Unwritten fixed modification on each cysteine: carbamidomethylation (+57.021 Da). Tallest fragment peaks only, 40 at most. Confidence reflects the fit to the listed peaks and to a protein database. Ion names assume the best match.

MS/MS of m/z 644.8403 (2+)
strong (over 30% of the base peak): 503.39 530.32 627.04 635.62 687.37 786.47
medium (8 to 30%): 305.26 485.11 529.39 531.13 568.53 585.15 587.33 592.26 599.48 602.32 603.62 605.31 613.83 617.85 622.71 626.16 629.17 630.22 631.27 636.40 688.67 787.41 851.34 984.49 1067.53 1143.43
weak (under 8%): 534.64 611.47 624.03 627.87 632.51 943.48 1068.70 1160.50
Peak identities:
y3	305.26
y5	503.39
y6	602.32
b5	687.37
b6	786.47
b8	984.49
b9-H2O	1067.53
a4	530.32
precursor-H2O++	635.62
b6 M+1	787.41
Candidates, best first: {"RQLCEVPTTGK": "90%"}
Molecular formula: C53H93N17O18S | Monoisotopic mass: 1287.6605 Da | Error: +4.3 ppm | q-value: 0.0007 | Source protein: Adenylosuccinate lyase (Tb09.160.5560, Q38EJ2) | Residues: 210-220 | Protein's organism: Trypanosoma brucei | Stretches of unproven order: R1-E5, P7-T8, T9-K11

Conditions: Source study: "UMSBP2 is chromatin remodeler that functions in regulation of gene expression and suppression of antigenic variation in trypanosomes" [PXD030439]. The biological material was derived from Trypanosoma brucei. Sample conditions: material: cell lysate; treatment: affinity pull-down with TbUMSBP2 bait; extract: high-salt eluate, SDS-PAGE gel band, tryptic digest. Protease: trypsin. Run on LTQ Orbitrap, fragmented with CID. Fragments were measured at unit resolution, so match them within 0.5 m/z.